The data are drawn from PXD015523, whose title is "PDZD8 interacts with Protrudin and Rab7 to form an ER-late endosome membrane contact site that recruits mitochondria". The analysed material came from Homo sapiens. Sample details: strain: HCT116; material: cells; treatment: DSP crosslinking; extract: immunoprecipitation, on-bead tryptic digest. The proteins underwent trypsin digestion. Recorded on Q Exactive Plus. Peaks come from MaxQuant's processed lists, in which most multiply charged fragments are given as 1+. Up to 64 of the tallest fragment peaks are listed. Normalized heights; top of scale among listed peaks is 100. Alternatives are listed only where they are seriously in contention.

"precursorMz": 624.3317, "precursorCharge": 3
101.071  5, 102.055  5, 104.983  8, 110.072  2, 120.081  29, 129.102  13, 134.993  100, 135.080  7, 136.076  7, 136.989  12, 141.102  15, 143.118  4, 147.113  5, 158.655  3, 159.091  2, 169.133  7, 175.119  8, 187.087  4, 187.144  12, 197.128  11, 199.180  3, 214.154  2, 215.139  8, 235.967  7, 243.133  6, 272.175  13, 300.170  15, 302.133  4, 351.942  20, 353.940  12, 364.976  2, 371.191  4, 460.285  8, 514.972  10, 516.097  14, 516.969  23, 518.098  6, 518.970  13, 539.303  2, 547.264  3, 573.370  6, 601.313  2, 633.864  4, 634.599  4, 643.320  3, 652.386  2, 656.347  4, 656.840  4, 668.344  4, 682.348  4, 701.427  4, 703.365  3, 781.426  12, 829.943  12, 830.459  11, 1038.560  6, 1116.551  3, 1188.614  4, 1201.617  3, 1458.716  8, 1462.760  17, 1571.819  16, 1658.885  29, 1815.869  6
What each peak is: Q immonium (101.071), E immonium (102.055), H immonium (110.072), Y immonium (136.076), W immonium (159.091), y1 (175.119), a2 (272.175), b2 (300.170), y4 (539.303), y10++ (601.313), y5 (652.386), y11-H2O++ (656.347), y11-NH3++ (656.840), y6 (781.426), y9 (1038.560), y10 (1201.617), y12 (1458.716), y13 (1571.819)
ID: LWIEQYGTVEILNHR
Est. probability: 99%
Close rivals: none close
Chemical formula: C86H131N23O24
Bonds covered: 8 of 14
Protein's organism: Homo sapiens
Order taken from the database: L1-W2, E4-Q5, G7-V9, L12-H14